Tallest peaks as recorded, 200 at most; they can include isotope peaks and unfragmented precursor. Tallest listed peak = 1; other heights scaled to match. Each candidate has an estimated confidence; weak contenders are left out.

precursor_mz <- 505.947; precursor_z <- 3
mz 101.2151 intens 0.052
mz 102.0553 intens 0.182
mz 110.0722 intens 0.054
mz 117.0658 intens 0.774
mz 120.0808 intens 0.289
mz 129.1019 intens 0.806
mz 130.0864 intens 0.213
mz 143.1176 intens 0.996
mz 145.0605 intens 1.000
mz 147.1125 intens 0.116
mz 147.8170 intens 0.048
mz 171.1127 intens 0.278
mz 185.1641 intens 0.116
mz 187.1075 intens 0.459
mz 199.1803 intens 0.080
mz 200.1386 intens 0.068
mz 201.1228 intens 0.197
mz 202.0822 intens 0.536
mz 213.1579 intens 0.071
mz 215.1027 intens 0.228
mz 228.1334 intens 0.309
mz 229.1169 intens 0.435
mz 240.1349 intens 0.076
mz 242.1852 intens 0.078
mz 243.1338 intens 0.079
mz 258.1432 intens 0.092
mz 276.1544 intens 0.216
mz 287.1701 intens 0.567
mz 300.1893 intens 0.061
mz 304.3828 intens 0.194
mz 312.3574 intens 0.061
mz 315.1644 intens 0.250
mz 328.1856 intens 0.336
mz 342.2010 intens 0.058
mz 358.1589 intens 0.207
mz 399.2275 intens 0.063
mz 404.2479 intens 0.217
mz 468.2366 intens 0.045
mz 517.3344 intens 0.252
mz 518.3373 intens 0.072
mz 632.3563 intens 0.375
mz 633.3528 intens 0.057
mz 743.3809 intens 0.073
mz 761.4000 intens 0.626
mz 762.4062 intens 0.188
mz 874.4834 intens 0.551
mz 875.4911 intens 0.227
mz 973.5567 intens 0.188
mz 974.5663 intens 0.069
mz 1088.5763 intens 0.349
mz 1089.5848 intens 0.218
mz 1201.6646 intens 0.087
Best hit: SGGILDVLEDLKEK - 99%
Calculated monoisotopic mass: 1514.8192 Da | Matched intensity: 91% | Cleavages seen: 12 of 13 | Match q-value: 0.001 | Protein match: Uncharacterized protein (PCOR1329_LOCUS59304, A0ABN9VN08) | Protein positions: 176-189 | Observed mass: 1514.819 Da | Residues the ladder does not order: S1-G2
Peak assignments:
* 102.0553 = immonium E
* 117.0658 = a2
* 129.1019 = y1-H2O
* 130.0864 = y1-NH3
* 143.1176 = GI-CO internal
* 145.0605 = b2
* 147.1125 = y1
* 171.1127 = GI internal
* 185.1641 = VL-CO internal
* 187.1075 = DV-CO internal
* 201.1228 = LD-CO internal
* 202.0822 = b3
* 213.1579 = VL internal
* 215.1027 = DV internal
* 228.1334 = GGI internal
* 229.1169 = LD internal
* 242.1852 = LK internal
* 243.1338 = LE internal
* 258.1432 = y2-H2O
* 276.1544 = y2
* 287.1701 = a4
* 315.1644 = b4
* 328.1856 = LDV internal
* 342.2010 = ILD internal
* 358.1589 = LED internal
* 404.2479 = y3
* 517.3344 = y4
* 518.3373 = y4+i
* 632.3563 = y5
* 743.3809 = y6-H2O
* 761.4000 = y6
* 762.4062 = y6+i
* 874.4834 = y7
* 875.4911 = y7+i
* 973.5567 = y8
* 974.5663 = y8+i
* 1088.5763 = y9
* 1089.5848 = y9+i
* 1201.6646 = y10

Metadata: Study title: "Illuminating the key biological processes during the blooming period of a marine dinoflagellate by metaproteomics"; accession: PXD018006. Source organism: Prorocentrum donghaiense. The sample: material: cells (field phytoplankton); setting: coastal sea, dinoflagellate bloom area; extract: tryptic peptides, high-pH reversed-phase fraction. Enzyme used for proteolysis: trypsin. Data were collected with HCD fragmentation on Q Exactive HF.